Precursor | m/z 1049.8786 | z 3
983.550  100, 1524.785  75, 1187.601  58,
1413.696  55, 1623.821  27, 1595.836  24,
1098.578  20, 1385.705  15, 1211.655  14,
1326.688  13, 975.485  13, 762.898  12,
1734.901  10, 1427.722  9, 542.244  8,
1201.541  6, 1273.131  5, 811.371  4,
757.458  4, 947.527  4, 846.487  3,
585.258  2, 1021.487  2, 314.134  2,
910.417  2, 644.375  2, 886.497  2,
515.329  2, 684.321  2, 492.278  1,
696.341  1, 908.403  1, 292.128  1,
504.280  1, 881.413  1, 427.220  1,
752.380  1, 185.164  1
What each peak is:
y4+: 515.329
y5+ +E: 644.375
y6+ +I: 757.458
y7+ +E: 886.497
y8+ +P: 983.550
y8++: 492.278
y9+ +D: 1098.578
y10+ +L: 1211.655
y11+ +D: 1326.688
y12+ +T: 1427.722
y13+ +P: 1524.785
y13++: 762.898
y15+ +PL: 1734.901
y22++: 1273.131
b4+: 504.280
b7+ +VSR: 846.487
b10+ +EPD: 1187.601
b12+ +PE: 1413.696
b14+ +PL: 1623.821
a2+: 185.164
a12+: 1385.705
a14+: 1595.836
int YQ: 292.128
int PTD: 314.134
int LPTD: 427.220
int PTDLD: 542.244
Likeliest peptide: VIYQVSREPDPEPLPTDLDPEIENLIR
Estimated confidence: almost certain
Mods: none
Error: +0.1 ppm
Explained intensity: 92%
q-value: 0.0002
Order taken from the database: V1-Q4, S6-R7, E8-D10, P11-E12, P13-L14, N24-R27

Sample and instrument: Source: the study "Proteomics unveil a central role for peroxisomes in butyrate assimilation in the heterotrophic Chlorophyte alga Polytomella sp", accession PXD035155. Sample organism: Polytomella sp. SAG 198.80. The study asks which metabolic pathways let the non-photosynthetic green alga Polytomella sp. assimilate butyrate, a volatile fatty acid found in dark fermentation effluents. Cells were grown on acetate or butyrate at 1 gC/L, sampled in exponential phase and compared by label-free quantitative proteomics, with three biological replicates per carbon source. Experimental condition: strain: SAG 198.80; material: cells; medium: HAP medium with acetate (1 gC/L); time: exponential growth phase. The digest was prepared with trypsin. Mass spectrometer used: Q Exactive HF.